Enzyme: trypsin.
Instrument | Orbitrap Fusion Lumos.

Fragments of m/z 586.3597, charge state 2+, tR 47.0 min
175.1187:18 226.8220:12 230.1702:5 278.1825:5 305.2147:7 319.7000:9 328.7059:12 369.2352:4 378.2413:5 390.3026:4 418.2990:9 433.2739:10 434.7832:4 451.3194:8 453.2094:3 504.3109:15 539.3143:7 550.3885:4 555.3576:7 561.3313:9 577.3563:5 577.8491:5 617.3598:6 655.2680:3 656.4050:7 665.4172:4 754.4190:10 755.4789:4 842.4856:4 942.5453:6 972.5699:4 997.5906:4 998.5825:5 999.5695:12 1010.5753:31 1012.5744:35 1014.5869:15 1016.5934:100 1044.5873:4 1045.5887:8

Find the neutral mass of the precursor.
1170.705 Da, found by subtracting 1.00728 from the m/z and multiplying the difference by 2.

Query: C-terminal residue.
Residue: arginine (R).

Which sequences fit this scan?
(tmtpro)-LHTVLER
Estimated probability: 0.99

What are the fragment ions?
175.1187: y1 | 617.3598: y5 | 754.4190: y6 | 418.2990: b1 | 555.3576: b2 | 656.4050: b3 | 755.4789: b4 | 378.2413: b4^2+ | 434.7832: b5^2+ | 997.5906: b6 | 369.2352: b4-H2O^2+ | 390.3026: a1 | 577.3563: precursor-H2O^2+ | 577.8491: precursor-NH3^2+ | 305.2147: tag ion

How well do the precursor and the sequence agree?
theoretical_mz=586.3595; error=+0.3 ppm.